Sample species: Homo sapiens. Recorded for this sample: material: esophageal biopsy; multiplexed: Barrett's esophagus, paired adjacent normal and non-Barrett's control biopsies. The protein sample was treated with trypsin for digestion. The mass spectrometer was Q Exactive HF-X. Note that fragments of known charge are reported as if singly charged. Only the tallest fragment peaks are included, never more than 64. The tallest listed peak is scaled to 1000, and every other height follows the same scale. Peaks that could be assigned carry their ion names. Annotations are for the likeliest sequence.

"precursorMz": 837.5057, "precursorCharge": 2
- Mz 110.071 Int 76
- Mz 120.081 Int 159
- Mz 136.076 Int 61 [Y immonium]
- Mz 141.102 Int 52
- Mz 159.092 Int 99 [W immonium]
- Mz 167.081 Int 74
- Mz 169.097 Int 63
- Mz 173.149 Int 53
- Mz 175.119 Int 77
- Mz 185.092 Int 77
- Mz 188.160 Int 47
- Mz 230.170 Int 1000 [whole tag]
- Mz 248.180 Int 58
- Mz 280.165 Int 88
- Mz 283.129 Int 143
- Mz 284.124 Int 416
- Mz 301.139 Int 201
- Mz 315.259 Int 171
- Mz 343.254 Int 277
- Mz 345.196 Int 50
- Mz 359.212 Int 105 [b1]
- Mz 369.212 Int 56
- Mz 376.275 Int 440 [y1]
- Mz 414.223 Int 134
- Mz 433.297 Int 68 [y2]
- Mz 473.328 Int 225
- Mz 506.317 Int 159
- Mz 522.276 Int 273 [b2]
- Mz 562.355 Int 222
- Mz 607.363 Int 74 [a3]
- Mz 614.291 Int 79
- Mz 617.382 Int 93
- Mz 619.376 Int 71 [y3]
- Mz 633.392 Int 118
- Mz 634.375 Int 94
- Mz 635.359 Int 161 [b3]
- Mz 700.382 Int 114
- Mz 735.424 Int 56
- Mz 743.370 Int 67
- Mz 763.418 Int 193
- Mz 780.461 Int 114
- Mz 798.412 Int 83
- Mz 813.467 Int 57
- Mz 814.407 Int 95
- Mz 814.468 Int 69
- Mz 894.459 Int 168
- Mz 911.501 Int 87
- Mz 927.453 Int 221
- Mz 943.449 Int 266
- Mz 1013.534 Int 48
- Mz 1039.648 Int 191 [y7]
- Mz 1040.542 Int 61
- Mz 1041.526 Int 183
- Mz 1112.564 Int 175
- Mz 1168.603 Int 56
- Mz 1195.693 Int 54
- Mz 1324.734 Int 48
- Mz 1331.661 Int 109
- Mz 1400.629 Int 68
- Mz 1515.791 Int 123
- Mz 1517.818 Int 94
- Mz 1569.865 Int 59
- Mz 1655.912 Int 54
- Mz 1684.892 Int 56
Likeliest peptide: [+229.1629]-EYIPPLIWGK[+229.1629] - secure, 99%
Chemical formula: C77[13C]8H130N14[15N]2O18
Monoisotopic mass: 1672.9958 Da
Mass error: +0.6 ppm
Residues whose order the peaks leave open: P4-I7